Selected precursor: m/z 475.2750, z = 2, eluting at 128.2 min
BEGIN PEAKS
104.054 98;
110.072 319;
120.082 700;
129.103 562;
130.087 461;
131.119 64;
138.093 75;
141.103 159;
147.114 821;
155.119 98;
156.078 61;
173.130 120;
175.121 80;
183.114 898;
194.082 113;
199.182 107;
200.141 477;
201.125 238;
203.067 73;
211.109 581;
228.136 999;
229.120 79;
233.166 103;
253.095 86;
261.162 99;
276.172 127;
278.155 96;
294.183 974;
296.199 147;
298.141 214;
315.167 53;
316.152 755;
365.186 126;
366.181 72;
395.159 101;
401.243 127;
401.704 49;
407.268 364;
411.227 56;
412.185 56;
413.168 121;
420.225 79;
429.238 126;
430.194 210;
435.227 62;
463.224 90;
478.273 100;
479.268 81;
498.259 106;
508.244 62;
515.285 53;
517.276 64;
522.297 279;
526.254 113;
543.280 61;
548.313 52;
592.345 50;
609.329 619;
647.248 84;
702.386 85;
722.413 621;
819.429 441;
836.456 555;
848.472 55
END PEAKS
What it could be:
1. LNLSDLFK (confidence 99%)
Modified residues: none | Elemental formula: C44H72N10O13 | Theoretical neutral mass: 948.5280 Da | Precursor mass error: +7.8 ppm | Cleavages seen: 7 of 7 | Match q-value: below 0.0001 | Protein: Uncharacterized protein (CAALFM_C104600CA, A0A1D8PDC7) | Species: Candida albicans | Precursor neutral mass: 948.535 Da
What each peak is:
- imm F, 120.082
- y(1)-H2O, 129.103
- y(1)-NH3, 130.087
- y(1), 147.114
- internal LS-CO, 173.130
- internal LS-H2O, 183.114
- a(2), 200.141
- internal LS, 201.125
- internal SD, 203.067
- b(2)-NH3, 211.109
- b(2), 228.136
- internal DL, 229.120
- internal LF-CO, 233.166
- internal LF, 261.162
- y(2)-H2O, 276.172
- y(2), 294.183
- internal LSD-H2O, 298.141
- internal NLS, 315.167
- internal LSD, 316.152
- y(3), 407.268
- b(4)-NH3, 411.227
- internal LSDL, 429.238
- internal NLSD, 430.194
- internal SDLF, 463.224
- a(5), 515.285
- y(4), 522.297
- b(5)-NH3, 526.254
- b(5), 543.280
- y(5), 609.329
- y(6), 722.413
- y(7)-NH3, 819.429
- y(7), 836.456

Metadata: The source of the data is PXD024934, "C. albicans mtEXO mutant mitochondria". The sample was taken from Candida albicans. Conditions of this sample: material: isolated mitochondria; extract: FASP trypsin digest. Digestion enzyme: trypsin. For these measurements the instrument was LTQ Orbitrap Elite and fragmentation was done by HCD.